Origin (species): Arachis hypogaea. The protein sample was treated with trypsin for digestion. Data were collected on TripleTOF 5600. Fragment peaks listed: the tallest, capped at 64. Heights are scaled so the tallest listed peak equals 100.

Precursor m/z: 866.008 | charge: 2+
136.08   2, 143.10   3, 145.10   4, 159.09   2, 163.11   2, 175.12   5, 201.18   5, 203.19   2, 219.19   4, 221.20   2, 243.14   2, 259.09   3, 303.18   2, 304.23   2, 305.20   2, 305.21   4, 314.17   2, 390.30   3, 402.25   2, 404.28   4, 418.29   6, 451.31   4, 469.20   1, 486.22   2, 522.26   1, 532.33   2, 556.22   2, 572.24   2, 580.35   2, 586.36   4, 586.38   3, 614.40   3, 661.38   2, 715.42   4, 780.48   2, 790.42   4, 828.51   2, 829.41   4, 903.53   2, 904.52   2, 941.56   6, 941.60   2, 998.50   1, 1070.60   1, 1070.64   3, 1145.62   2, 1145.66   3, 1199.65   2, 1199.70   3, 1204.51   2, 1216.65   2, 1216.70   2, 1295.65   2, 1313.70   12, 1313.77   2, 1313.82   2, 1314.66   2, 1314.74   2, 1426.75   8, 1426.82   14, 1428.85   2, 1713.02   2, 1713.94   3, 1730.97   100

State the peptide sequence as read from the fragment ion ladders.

Precursor (2+) at m/z 866.008: neutral mass 1730.001 Da.

y-ion series, C-terminus onward, starting at 19.018 (water plus a proton):
y1 175.12: +156.10 = R
y2 303.18: +128.06 = Q
y? 586.36: +283.18 = residues left unassigned
y? 715.42: +129.06 = E
y? 1313.70: +598.28 = residues left unassigned
Between the last y ion and the whole peptide (MH+): 417.31 = L/I with the terminal +304.21

Reading from the N-terminal end, the b series starts at a proton (1.007):
b1 418.29: +417.28 = L/I with the terminal +304.21
b2 532.33: +114.04 = N
b3 661.38: +129.05 = E
b4 790.42: +129.04 = E
b? 1145.62: +355.20 = residues left unassigned
b? 1216.65: +71.03 = A

b 790.42 plus y 715.42 differs from the neutral mass plus two protons by 226.18 = maybe L/I + L/I
b 1216.65 plus y 303.18 differs from the neutral mass plus two protons by 212.19 = residues left unassigned

The steps fix [+304.2054]-LNEE[226.18 Da]EA[212.19 Da]QR, where a mass stands for residues that they leave open. Each L may be isoleucine.

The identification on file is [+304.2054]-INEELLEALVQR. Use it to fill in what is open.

226.18 = LL (calculated 226.168)
212.19 = LV (calculated 212.152)
The peptide's calculated mass is 1729.988 Da.

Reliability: very high, 99%
Peak labels:
y11 1313.70
b1 418.29
y8 941.56
y1 175.12
y5 586.36
b4 790.42
y6 715.42
a1 390.30
b3 661.38
b8 1216.65
b7 1145.62
b10 1428.85
y2 303.18
int(LEA) 314.17
int(NEEL) 486.22
b2 532.33
y10 1199.65
y9 1070.60